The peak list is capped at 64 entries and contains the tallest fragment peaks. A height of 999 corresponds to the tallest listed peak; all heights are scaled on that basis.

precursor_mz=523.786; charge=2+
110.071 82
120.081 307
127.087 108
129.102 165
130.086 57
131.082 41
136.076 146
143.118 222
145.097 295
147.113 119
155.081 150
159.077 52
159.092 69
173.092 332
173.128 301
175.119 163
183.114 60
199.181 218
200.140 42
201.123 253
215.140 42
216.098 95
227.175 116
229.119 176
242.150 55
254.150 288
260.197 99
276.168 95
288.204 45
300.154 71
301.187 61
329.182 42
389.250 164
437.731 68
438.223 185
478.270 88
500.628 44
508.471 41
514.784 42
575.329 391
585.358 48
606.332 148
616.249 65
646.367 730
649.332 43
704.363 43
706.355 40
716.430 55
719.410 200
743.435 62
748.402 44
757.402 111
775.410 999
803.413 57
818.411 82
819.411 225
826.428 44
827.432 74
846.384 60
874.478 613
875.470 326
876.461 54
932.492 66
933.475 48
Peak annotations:
mz,ion
175.119,y1 +R
276.168,y2 +T
389.250,y3 +L
575.329,y4 +W
646.367,y5 +A
775.410,y6 +E
874.478,y7 +V
173.092,b2 +AT
757.402,y6-H2O
155.081,b2-H2O
254.150,b3-H2O
145.097,a2
514.784,prec-H2O^2+
173.128,int TV-CO
183.114,int TV-H2O
201.123,int TV
215.140,int LT
229.119,int VE
300.154,int VEA
159.092,imm(W)
Interpretation: ATVEAWLTR [99%]
Modifications: none
Share of listed intensity explained: 56%
Bond coverage: 7 of 8

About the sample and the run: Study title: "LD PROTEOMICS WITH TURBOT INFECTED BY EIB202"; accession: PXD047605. Biological source: Scophthalmus maximus. Recorded for this sample: material: liver lipid droplets; time: 48 hours post-injection; treatment: PBS injection (control). Proteolytic enzyme: trypsin. The instrument was Q Exactive HF, and the fragmentation method was HCD.